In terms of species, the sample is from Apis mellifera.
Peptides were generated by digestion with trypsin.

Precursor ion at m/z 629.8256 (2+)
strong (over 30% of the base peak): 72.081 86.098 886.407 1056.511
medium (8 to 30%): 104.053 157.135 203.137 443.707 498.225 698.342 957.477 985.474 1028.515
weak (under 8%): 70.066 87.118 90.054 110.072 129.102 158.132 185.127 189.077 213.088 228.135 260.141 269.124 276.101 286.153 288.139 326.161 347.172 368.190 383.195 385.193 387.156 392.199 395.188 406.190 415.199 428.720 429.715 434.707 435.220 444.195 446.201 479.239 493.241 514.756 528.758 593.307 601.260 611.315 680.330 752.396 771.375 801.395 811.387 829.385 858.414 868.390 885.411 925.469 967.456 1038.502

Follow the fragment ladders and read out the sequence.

Precursor (2+) at m/z 629.8256: neutral mass 1257.637 Da.

b series, read from the N-terminus, beginning at a proton (1.007):
b2 286.153: +285.146 = perhaps E + R, or V + W (order unknown)
b3 383.195: +97.042 = P
b4 498.225: +115.030 = D
b5 611.315: +113.090 = L/I
b6 698.342: +87.027 = S
b7 829.385: +131.043 = M
b8 886.407: +57.022 = G
b9 985.474: +99.067 = V
b10 1056.511: +71.037 = A
Going from the last b ion to the whole peptide (MH+ minus water): 184.12 = perhaps A + L/I (order unknown)

So far the sequence reads [285.146 Da]PDLSMGVA[184.12 Da], with masses in place of the unread parts. Each L may be isoleucine.

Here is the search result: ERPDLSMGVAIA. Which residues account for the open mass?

ER weighs 285.144, for the gap of 285.146.
IA weighs 184.121, for the gap of 184.12.
Total: 1257.639 Da calculated, 1257.637 Da from the precursor.

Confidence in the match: 0.99
Assigned peaks:
immonium L/I 86.098
b8 886.407
b10 1056.511
immonium V 72.081
b9 985.474
a10 1028.515
b8++ 443.707
y2 203.137
b4 498.225
a9 957.477
immonium M 104.053
b6 698.342
b2-NH3 269.124
b9++ 493.241
y2-H2O 185.127
b6-H2O 680.330
b7 829.385
b2 286.153
b8-H2O 868.390
b5 611.315
b8-H2O++ 434.707
b9-H2O 967.456
int(PD) 213.088
b10-H2O 1038.502
int(GVA) 228.135
b7-H2O++ 406.190
a7 801.395
int(SMG) 276.101
b7-H2O 811.387
a8 858.414
b10++ 528.758
int(MGV) 288.139
y1 90.054
b7++ 415.199
immonium P 70.066
int(PDLSMG) 601.260
b5-H2O 593.307
b3 383.195